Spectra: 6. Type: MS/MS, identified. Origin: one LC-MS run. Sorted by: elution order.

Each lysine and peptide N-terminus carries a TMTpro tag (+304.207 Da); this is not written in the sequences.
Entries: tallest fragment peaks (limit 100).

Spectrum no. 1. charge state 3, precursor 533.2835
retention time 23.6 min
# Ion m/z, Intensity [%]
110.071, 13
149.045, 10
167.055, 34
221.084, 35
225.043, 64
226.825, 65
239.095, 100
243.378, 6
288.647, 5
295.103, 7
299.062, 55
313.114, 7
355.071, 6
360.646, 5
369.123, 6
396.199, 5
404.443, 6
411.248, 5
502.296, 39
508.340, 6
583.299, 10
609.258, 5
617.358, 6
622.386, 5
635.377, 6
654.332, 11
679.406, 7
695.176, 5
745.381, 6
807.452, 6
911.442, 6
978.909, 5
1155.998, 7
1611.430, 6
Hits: {"TAASATHAGDVHR": "90%"}
Modifications: only the fixed ones
Bond coverage: 5 of 12
What each peak is:
110.071  imm H
654.332  y6
583.299  y5
617.358  b4-H2O
635.377  b4
807.452  b6
411.248  y3
396.199  y7++

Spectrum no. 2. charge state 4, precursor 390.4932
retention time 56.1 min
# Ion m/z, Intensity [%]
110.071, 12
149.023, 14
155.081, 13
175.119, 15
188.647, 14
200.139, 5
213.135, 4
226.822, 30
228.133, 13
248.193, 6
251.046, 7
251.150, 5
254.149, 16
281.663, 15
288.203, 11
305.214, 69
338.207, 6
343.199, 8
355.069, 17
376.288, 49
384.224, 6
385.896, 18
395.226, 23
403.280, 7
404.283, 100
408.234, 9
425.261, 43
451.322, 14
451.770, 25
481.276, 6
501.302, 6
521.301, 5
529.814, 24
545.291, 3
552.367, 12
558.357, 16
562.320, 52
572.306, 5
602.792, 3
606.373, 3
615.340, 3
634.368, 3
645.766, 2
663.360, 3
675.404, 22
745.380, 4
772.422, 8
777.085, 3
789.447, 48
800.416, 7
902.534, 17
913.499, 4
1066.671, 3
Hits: {"VPGVINIHHLR": "99%"}
Modifications: only the fixed ones
Bond coverage: 10 of 10
What each peak is:
404.283  b1
305.214  intact tag
562.320  y4
376.288  a1
789.447  y6
425.261  y3
451.770  y7++
529.814  y9++
395.226  y6++
675.404  y5
385.896  y10+++
902.534  y7
558.357  b3
254.149  PGV internal
175.119  y1
281.663  y4++
228.133  IN internal
155.081  PG internal
110.071  imm H
288.203  y2
408.234  y3-NH3
772.422  y6-NH3
501.302  y8++
481.276  PGVIN internal
384.224  GVIN internal
338.207  y5++
251.150  IH internal
200.139  IN-CO internal
521.301  y9-NH3++
213.135  y3++
545.291  y4-NH3

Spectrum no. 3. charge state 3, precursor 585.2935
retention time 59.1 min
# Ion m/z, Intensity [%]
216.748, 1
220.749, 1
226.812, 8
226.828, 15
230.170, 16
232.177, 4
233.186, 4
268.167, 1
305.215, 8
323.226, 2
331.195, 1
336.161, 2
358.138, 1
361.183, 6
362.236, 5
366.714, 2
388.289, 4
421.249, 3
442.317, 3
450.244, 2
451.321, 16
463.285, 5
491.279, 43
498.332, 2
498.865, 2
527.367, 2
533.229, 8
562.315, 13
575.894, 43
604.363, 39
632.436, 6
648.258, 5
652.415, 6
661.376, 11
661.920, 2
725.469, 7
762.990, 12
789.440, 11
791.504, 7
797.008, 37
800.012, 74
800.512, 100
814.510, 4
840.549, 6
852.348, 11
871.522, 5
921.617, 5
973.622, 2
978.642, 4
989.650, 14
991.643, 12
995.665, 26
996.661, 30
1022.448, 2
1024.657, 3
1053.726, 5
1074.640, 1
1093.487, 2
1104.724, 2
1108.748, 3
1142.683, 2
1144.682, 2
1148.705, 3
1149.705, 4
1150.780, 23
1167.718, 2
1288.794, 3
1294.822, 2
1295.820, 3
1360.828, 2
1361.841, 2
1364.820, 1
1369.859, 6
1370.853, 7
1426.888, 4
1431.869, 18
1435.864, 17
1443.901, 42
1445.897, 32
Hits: {"EGAVAGIGFDGDADR": "90%"}
Modifications: only the fixed ones
Bond coverage: 9 of 14
What each peak is:
491.279  b2
562.315  b3
852.348  y8
661.376  b4
789.440  b6
533.229  y5
305.215  intact tag
361.183  y3
648.258  y6
463.285  a2
1093.487  y11
1022.448  y10
Probably mixed in: GEIPGLKK, charge 3, m/z 585.38; its peaks: y1 451.321, b3 604.363, b6 871.522, y4 1053.726, y5 1150.780

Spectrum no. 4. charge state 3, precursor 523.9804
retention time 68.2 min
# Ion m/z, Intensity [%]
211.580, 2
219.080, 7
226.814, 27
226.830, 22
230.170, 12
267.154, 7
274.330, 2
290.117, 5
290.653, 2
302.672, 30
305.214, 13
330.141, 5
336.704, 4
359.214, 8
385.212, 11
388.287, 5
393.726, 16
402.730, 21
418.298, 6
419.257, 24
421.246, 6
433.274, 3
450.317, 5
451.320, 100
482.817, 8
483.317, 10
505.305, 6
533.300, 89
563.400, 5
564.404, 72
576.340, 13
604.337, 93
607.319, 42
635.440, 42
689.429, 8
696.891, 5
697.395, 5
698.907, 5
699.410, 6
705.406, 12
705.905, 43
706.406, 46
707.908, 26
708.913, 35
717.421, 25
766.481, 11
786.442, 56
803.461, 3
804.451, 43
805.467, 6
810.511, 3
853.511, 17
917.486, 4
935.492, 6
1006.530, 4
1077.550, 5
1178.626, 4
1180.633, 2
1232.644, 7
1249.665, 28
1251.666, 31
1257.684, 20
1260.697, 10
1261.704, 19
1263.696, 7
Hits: {"NNALSMALK": "99%"}
Modifications: only the fixed ones
Bond coverage: 8 of 8
What each peak is:
451.320  y1
604.337  b3
533.300  b2
564.404  y2
786.442  b5-H2O
804.451  b5
635.440  y3
717.421  b4
419.257  b1
853.511  y5
576.340  y8++
305.214  intact tag
766.481  y4
689.429  a4
219.080  SM internal
699.410  b4-H2O
505.305  a2
935.492  b6
290.117  SMA internal
1006.530  b7
917.486  b6-H2O

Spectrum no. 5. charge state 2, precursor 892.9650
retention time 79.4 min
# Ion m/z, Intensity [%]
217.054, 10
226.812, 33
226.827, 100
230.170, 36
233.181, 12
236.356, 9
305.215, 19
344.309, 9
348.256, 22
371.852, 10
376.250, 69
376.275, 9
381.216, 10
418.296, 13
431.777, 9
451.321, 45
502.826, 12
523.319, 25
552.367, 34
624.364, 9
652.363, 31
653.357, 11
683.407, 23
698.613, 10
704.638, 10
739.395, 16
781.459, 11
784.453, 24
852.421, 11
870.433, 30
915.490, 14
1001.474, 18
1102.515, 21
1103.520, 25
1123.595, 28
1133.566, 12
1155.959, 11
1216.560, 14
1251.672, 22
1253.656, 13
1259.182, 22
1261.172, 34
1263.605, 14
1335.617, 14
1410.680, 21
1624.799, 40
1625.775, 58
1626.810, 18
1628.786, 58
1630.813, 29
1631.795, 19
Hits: {"AFESMMTMTK": "99%"}
Modifications: only the fixed ones
Bond coverage: 9 of 9
What each peak is:
376.250  b1
451.321  y1
552.367  y2
652.363  b3
870.433  b5
523.319  b2
1103.520  b7 13C
784.453  y4
683.407  y3
348.256  a1
1102.515  b7
305.215  intact tag
1001.474  b6
739.395  b4
915.490  y5
1133.566  y7
852.421  b5-H2O
624.364  a3

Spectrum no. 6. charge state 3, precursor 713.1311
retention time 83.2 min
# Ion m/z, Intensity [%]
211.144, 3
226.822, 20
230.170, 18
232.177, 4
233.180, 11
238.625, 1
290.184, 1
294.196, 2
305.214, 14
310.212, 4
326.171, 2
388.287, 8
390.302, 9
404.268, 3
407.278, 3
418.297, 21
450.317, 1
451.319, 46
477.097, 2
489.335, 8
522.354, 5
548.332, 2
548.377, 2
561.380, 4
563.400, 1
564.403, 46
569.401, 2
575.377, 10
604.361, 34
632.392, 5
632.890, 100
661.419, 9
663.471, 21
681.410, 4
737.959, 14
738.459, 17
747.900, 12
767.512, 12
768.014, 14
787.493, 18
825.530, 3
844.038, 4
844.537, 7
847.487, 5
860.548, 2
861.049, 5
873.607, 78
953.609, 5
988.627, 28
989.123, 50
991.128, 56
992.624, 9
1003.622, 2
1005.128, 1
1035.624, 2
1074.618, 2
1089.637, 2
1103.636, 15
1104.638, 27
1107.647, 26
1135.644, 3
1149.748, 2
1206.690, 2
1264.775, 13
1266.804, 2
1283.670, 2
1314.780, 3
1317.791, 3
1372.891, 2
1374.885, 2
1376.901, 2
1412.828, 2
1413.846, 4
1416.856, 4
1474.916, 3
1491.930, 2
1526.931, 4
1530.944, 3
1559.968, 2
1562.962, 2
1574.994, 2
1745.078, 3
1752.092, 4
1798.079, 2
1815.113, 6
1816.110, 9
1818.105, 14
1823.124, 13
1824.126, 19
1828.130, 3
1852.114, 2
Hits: {"LADLKDPLVLK": "99%"}
Modifications: only the fixed ones
Bond coverage: 9 of 10
What each peak is:
632.890  b6++
873.607  y5
564.403  y2
451.319  y1
604.361  b3
988.627  y6
418.297  b1
663.471  y3
787.493  b9++
738.459  b8++ 13C
305.214  intact tag
768.014  y8++ 13C
737.959  b8++
1264.775  b6
767.512  y8++
575.377  b5++
390.302  a1
661.419  DLK internal
489.335  b2
844.537  b10++ 13C
844.038  b10++
310.212  PLV internal
681.410  b7++
1474.916  b8
211.144  PL internal
860.548  y10++
1149.748  b5
326.171  DPL internal
548.332  KD internal

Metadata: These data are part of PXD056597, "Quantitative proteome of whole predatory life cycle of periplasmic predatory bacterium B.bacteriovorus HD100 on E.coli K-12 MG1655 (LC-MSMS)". The sample is from Bdellovibrio bacteriovorus HD100. Recorded for this sample: strain: HD100 and K-12 MG1655; material: cell pellet; genotype: wild type; medium: Ca/HEPES buffer. Enzyme used for proteolysis: trypsin. Measurements were performed with Orbitrap Fusion Lumos as the instrument.